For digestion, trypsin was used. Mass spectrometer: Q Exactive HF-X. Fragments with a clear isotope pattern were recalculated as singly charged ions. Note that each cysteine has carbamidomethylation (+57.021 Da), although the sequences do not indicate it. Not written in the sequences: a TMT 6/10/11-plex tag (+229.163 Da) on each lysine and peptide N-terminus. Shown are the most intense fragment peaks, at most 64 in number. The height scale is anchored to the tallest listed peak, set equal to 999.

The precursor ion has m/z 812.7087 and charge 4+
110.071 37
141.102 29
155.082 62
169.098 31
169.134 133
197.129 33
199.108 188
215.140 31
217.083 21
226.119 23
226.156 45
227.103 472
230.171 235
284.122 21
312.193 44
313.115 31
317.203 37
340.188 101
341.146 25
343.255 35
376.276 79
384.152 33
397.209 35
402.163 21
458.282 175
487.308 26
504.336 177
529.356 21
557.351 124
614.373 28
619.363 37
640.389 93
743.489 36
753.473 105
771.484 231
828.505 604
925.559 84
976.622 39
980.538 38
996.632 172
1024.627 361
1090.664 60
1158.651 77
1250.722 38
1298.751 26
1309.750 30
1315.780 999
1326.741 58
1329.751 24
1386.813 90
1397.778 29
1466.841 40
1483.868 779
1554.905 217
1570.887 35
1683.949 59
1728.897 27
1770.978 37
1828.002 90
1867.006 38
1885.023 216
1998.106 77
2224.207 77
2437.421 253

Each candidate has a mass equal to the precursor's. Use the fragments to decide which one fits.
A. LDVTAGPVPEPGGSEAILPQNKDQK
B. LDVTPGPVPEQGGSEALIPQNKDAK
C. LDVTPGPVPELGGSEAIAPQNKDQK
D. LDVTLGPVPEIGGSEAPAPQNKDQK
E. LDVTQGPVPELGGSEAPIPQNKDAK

Pick D, LDVTLGPVPEIGGSEAPAPQNKDQK. Matched b and y ions per candidate: 10 for A, 4 for B, 10 for C, 23 for D and 4 for E.

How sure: near certain
Labelled peaks:
int AP-CO: 141.102
int GP: 155.082
int AP: 169.098
int PV-CO: 169.134
int PV: 197.129
int PE-CO: 199.108
int TL: 215.140
int SE: 217.083
int PQ: 226.119
int PE: 227.103
whole tag: 230.171
int PEI: 340.188
b1+: 343.255
y1+: 376.276
int PEIG: 397.209
b2+: 458.282
y2-NH3+: 487.308
y2+: 504.336
a3+: 529.356
b3+: 557.351
y3+: 619.363
b4-H2O+: 640.389
a5+: 743.489
b5-H2O+: 753.473
b5+: 771.484
b6+: 828.505
b7+: 925.559
y4+: 976.622
a8+: 996.632
b8+: 1024.627
y5+: 1090.664
b10+: 1250.722
y7-NH3+: 1298.751
y7+: 1315.780
y8+: 1386.813
y9-NH3+: 1466.841
y9+: 1483.868
y10+: 1554.905
y11+: 1683.949
y12+: 1770.978
y13+: 1828.002
y14-H2O+: 1867.006
y14+: 1885.023
y15+: 1998.106
y17+: 2224.207